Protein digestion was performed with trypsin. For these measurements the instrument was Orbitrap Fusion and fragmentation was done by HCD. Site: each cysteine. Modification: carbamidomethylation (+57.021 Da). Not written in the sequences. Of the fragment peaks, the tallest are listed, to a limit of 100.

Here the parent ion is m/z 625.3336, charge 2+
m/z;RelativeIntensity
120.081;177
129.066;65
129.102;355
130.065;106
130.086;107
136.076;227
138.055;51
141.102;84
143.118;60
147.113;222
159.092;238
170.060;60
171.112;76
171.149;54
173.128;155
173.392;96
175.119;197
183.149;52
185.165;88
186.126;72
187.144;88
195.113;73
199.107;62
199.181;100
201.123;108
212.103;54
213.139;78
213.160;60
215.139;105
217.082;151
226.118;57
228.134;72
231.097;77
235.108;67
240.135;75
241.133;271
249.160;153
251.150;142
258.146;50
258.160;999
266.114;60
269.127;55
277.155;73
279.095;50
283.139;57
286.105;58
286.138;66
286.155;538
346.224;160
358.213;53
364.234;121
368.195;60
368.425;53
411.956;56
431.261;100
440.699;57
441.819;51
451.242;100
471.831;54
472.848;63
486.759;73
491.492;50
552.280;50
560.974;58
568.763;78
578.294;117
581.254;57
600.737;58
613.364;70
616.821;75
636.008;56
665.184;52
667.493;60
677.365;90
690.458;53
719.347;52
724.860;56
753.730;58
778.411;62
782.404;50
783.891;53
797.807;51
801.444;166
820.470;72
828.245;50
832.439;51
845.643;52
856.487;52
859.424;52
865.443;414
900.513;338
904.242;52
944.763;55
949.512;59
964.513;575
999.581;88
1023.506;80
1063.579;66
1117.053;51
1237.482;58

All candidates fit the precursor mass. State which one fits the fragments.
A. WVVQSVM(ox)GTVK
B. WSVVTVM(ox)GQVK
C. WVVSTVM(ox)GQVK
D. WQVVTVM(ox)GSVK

C
Looking at matched b and y ions, we get 5 for A, 6 for B, 9 for C and 2 for D.

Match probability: 99%
Assignments:
* 129.102 = y1-H2O
* 130.086 = y1-NH3
* 147.113 = y1
* 159.092 = imm. W
* 258.160 = a2
* 286.155 = b2
* 431.261 = y4
* 578.294 = y5
* 613.364 = y6-CH4SO
* 616.821 = precursor-NH3++
* 677.365 = y6
* 778.411 = y7
* 801.444 = y8-CH4SO
* 865.443 = y8
* 900.513 = y9-CH4SO
* 964.513 = y9
* 999.581 = y10-CH4SO
* 1063.579 = y10